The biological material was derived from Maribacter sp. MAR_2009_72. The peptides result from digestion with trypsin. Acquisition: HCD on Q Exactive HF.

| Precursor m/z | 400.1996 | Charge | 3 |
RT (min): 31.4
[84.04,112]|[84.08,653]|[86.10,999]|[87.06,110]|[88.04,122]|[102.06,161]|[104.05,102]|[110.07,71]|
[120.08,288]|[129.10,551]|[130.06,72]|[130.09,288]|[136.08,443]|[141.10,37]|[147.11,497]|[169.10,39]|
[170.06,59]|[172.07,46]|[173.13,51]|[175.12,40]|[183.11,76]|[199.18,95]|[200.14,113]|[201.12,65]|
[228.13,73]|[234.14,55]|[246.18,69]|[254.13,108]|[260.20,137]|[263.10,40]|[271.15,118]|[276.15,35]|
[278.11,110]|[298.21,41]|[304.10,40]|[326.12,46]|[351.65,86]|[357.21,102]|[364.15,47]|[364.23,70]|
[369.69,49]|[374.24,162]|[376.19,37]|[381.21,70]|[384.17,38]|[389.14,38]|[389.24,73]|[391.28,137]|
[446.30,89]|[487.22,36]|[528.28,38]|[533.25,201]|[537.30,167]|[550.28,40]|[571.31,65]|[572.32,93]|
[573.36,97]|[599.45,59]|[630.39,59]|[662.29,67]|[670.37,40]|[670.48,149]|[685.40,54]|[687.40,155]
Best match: NRFDEYNIK
Est. probability: 85%
Lower-ranked matches: NRFDEYNLK - 15%
The I/L forms fit the peaks equally well.
Molecular formula: C53H79N15O17; Calculated mass: 1197.5778 Da; Precursor mass error: -0.7 ppm; Share of listed intensity explained: 68%; Precursor neutral mass: 1197.577 Da; Order not fixed by the main ion series: N1-R2, F3-D4
Fragment assignments for the first candidate:
84.04,immonium E-H2O
84.08,immonium K-NH3
86.10,immonium L/I
87.06,a1
88.04,immonium D
102.06,immonium E
120.08,immonium F
129.10,y1-H2O
130.09,y1-NH3
136.08,immonium Y
147.11,y1
200.14,internal NI-CO
228.13,internal NI
254.13,b2-NH3
260.20,y2
263.10,internal FD
271.15,b2
278.11,internal YN
357.21,y3-NH3
374.24,y3
533.25,b4
537.30,y4
662.29,b5